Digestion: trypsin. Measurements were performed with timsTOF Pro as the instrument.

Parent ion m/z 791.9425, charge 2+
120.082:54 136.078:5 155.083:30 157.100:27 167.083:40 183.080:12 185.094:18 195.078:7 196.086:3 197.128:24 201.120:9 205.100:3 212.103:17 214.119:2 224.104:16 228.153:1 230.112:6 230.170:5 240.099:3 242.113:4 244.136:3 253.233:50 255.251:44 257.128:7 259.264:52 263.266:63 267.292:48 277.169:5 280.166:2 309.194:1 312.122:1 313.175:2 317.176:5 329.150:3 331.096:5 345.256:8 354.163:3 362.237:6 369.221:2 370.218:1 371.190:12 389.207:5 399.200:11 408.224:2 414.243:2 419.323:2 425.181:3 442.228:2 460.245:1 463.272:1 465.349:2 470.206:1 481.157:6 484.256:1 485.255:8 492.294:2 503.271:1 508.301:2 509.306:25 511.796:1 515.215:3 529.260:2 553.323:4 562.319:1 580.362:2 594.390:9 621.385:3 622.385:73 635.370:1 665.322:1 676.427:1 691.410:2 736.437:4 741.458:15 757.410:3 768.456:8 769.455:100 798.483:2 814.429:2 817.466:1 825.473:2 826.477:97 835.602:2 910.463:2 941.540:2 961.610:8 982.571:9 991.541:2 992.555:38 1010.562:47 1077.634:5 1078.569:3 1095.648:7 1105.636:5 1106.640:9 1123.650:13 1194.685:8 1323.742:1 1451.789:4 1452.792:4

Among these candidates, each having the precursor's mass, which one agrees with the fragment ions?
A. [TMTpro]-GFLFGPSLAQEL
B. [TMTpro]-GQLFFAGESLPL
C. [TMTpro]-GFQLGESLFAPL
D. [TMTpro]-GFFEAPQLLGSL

Answer: A
Ion types: b and y; matched: 13 for A, 2 for B, 3 for C and 4 for D.

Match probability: 99%
Fragment annotation:
769.455	b(4)
826.477	b(5)
622.385	b(3)
120.082	Imm-F
1010.562	b(7)
167.083	int. PS-18
992.555	b(7)-18
155.083	int. GP
509.306	b(2)
185.094	int. PS
224.104	int. GPS-18
741.458	a(4)
1123.650	b(8)
371.190	y(3)-18
594.390	a(3)
982.571	a(7)
1194.685	b(9)
1095.648	a(8)
362.237	b(1)
1105.636	b(8)-18
389.207	y(3)
1452.792	b(11) 13C
242.113	int. GPS
1451.789	b(11)
757.410	y(7)
442.228	y(4)-18
798.483	a(5)
814.429	y(8)
460.245	y(4)